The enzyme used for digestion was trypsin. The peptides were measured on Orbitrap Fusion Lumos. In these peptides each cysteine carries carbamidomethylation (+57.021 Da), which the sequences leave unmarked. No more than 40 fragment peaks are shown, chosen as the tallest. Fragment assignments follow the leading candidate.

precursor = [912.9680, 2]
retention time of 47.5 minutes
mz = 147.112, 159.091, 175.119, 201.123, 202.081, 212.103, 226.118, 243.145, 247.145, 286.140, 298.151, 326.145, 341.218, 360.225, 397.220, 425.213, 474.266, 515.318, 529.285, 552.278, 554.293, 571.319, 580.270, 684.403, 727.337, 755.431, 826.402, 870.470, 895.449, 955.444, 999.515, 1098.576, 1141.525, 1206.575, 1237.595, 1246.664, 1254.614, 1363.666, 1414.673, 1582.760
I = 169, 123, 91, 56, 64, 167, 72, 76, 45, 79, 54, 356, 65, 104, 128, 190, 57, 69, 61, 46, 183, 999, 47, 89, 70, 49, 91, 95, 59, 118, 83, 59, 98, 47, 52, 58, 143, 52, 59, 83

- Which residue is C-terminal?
  Lysine, symbol K.

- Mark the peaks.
  y1: 147.112
immonium W: 159.091
int NS: 202.081
int PN: 212.103
b2-NH3: 226.118
b2: 243.145
int FV: 247.145
int PNN: 326.145
y3: 360.225
int WIP: 397.220
int PNNV: 425.213
y4: 474.266
a5: 552.278
y5-NH3: 554.293
y5: 571.319
b5: 580.270
y6: 684.403
b6: 727.337
b7: 826.402
y7: 870.470
b8: 955.444
y8: 999.515
y9: 1098.576
b9: 1141.525
b10-NH3: 1237.595
b10: 1254.614
y13: 1582.760

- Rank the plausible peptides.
  KNSSYFVEWIPNNVK [very strong]

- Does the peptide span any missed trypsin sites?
  Number missed: 1, directly after K1.

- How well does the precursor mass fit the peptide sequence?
  Compared with the calculated m/z (912.9676), the error amounts to +0.4 ppm.

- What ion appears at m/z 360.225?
  The signal at m/z 360.225 corresponds to y3, namely the last 3 residues (NVK), charge 1+.